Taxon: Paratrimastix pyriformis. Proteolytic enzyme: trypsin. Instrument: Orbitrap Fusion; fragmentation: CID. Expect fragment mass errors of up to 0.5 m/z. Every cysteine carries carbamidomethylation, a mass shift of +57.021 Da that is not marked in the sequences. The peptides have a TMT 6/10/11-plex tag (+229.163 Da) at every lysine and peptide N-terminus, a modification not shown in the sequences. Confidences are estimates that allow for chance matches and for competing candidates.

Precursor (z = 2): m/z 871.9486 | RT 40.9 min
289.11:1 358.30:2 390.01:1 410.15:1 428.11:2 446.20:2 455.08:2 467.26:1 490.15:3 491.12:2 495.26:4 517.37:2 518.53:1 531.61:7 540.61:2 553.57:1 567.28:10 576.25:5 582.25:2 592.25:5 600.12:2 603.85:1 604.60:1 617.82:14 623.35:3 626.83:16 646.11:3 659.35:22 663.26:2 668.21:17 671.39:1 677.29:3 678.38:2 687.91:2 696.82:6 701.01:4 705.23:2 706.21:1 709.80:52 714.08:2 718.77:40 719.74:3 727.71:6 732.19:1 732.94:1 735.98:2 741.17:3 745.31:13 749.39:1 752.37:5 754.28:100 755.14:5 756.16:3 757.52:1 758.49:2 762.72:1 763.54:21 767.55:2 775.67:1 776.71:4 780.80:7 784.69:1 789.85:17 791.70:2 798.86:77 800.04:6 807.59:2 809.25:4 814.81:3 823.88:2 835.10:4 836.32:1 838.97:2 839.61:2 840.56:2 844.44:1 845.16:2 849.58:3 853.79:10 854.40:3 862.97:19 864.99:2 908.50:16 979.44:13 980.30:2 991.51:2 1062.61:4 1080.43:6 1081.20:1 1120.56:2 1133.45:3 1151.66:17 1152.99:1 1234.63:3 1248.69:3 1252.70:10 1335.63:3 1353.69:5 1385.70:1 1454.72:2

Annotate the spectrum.
358.30 -> b1; 495.26 -> b2; 567.28 -> b9-H2O++; 592.25 -> y6; 617.82 -> b10-H2O++; 623.35 -> b3; 626.83 -> b10++; 663.26 -> y7; 752.37 -> b4; 763.54 -> b13++; 798.86 -> b14++; 862.97 -> precursor-H2O++; 908.50 -> b6; 979.44 -> b7; 980.30 -> b7 M+1; 1062.61 -> b8-H2O; 1080.43 -> b8; 1151.66 -> b9; 1234.63 -> b10-H2O; 1248.69 -> y13; 1252.70 -> b10; 1335.63 -> b11-H2O; 1353.69 -> b11; 1454.72 -> b12

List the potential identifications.
  QHQEGVATATTTAAQ: 99%

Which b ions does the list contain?
b1, b2, b3, b4, b6, b7, b8, b9, b10, b11, b12, b13 and b14.

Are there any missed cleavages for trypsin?
The peptide contains none.

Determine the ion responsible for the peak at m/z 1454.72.
The signal at m/z 1454.72 corresponds to b12, namely the first 12 residues (QHQEGVATATTT), charge 1+.

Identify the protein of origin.
Nudix hydrolase domain-containing protein (PAPYR_3430, A0ABQ8USA1), residues 157 to 171.